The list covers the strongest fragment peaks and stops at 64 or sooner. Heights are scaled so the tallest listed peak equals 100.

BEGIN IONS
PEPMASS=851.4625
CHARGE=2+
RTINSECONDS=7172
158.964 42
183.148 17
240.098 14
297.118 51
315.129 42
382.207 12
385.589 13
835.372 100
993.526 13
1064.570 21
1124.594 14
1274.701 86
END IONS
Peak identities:
993.526: y9
1064.570: y10
1274.701: y12
315.129: b3
240.098: b2-H2O
297.118: b3-H2O
Sequence: EQGLPLAGSQGIYQLK (90%)
Matched intensity: 53%; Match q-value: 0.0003; From protein: Protein N-terminal amidase (NTA1, P40354); Protein positions: 253-268; Measured neutral mass: 1700.910 Da

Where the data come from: Species sampled: Saccharomyces cerevisiae. Proteins were proteolysed with trypsin. The measurements were made on Q Exactive.